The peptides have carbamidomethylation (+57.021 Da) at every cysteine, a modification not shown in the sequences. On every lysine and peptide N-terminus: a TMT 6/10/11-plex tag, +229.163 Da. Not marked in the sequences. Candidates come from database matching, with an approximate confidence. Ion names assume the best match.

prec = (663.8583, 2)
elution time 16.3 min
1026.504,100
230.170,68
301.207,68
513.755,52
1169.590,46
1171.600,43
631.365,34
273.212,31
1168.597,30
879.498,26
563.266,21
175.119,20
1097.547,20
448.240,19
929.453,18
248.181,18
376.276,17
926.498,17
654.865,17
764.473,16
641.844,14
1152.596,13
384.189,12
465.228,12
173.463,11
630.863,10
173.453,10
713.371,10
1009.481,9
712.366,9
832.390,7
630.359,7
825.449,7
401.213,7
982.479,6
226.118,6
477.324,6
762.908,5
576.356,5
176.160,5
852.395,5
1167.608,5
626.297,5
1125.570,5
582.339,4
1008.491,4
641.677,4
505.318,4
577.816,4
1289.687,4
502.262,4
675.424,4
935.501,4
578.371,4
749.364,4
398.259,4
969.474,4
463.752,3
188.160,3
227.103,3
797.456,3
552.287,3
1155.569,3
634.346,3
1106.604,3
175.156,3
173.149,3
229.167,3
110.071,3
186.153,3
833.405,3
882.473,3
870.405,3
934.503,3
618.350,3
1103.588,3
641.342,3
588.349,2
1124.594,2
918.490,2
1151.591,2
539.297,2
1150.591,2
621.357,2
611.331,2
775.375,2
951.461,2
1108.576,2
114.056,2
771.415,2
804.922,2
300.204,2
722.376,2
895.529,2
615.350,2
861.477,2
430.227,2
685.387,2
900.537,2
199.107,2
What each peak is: y1 = 175.12 | intact tag = 230.17 | a1 = 273.21 | b1 = 301.21 | y3-NH3 = 384.19 | b2 = 398.26 | y3 = 401.21 | y8++ = 465.23 | y4 = 502.26 | y9++ = 513.76 | y5 = 615.35 | PPGCLT internal = 626.30 | b5 = 712.37 | y6 = 775.38 | a6 = 797.46 | b6 = 825.45 | y7 = 832.39 | b7 = 926.50 | y8 = 929.45 | y9-H2O = 1008.49 | y9-NH3 = 1009.48 | y9 = 1026.50 | a9 = 1124.59 | b9 = 1152.60
Likeliest peptide: APPGCLTPER, very strong
Modified residues: only the fixed ones; Calculated mass: 1325.6965 Da

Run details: Organism of origin: Homo sapiens. Sample conditions: material: sperm from semen; clinical group: normal. For digestion, trypsin was used. Fragmentation by HCD; spectra measured on Orbitrap Fusion.